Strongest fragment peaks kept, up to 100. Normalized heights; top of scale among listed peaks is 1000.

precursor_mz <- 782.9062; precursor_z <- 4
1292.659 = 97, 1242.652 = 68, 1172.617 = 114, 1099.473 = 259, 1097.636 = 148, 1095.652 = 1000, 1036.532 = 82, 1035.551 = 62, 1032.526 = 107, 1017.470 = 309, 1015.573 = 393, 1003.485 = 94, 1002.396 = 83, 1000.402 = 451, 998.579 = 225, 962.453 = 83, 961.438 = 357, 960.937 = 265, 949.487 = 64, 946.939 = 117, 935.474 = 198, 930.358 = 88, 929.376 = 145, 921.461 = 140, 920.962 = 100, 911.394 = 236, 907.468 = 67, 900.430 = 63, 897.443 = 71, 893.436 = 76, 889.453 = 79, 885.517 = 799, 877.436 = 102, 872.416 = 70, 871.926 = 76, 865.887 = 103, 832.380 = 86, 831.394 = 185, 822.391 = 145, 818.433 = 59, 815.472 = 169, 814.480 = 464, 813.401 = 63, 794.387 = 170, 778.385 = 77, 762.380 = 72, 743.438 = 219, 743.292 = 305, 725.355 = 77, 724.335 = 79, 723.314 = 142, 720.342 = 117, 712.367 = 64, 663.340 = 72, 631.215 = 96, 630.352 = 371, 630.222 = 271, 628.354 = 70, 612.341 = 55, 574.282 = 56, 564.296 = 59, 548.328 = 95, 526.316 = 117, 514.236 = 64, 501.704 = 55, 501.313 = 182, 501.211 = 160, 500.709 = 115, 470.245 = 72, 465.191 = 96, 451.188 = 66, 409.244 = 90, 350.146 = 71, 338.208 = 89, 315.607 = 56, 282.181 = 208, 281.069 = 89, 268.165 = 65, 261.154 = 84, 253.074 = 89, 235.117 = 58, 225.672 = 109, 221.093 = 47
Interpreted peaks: 501.31 y4, 630.35 y5, 743.44 y6, 814.48 y7, 885.52 y8, 998.58 y9, 1095.65 y10, 548.33 y10 2+, 1015.57 y18 2+, 281.07 b2, 315.61 b5 2+, 743.29 b6, 929.38 b7, 465.19 b7 2+, 1000.40 b8, 500.71 b8 2+, 1099.47 b9, 725.36 b12 2+, 831.39 b14 2+, 911.39 b15 2+, 960.94 b16 2+, 1017.47 b17 2+, 612.34 y5-H2O, 822.39 b14-H2O 2+, 253.07 a2, 235.12 internal HP, 268.17 internal AVP, 282.18 internal PIA, 350.15 internal PHD, 470.25 internal C(cam)VLP, 720.34 internal PHDLWA, 961.44 b16 2+ isotope
Sequence: C(pyrocam)HPHDLWAVPRPPDC(cam)VLPIAAIENIVR (leaning)

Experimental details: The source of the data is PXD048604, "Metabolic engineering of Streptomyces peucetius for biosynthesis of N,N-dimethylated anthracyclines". The sample comes from Streptomyces peucetius subsp. caesius. Protein cleavage by trypsin. Which instrument and fragmentation? Q Exactive HF and HCD.